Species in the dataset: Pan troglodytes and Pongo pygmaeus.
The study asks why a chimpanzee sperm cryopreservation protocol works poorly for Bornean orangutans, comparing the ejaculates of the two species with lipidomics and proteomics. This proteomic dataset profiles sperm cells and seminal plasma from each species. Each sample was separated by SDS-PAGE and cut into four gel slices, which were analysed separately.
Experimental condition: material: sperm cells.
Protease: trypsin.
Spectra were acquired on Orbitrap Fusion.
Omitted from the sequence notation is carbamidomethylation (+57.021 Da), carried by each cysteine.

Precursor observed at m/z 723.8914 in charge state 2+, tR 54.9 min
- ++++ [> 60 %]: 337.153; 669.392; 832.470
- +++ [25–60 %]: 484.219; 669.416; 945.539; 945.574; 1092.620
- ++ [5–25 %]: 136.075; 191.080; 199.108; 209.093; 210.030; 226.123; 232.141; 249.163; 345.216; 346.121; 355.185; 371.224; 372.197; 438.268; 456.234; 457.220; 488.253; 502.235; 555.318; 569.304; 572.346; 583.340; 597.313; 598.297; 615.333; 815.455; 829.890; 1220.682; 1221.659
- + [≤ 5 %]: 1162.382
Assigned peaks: {"136.075": "imm(Y)", "199.108": "a_2", "209.093": "b_2-H2O", "232.141": "y_2", "337.153": "b_3-H2O", "438.268": "internal PNII", "484.219": "b_4-H2O", "488.253": "internal IYPN", "502.235": "b_4", "555.318": "y_5-NH3", "572.346": "y_5", "597.313": "b_5-H2O", "598.297": "b_5-NH3", "669.416": "y_6", "815.455": "y_7-NH3", "832.470": "y_7", "945.539": "y_8", "1092.620": "y_9", "1220.682": "y_10"}
Peptide call: EPQFIYPNIIGR
Confidence in the match: very high, 99%
Not ruled out: none
Modifications: none; Precursor error: +1.1 ppm; Matched intensity: 65%; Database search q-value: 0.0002; Protein: Actin related protein M1 (ACTRT3, H2QNP8); Observed mass: 1445.768 Da; Residues whose order the peaks leave open: E1-P2, N8-I10, G11-R12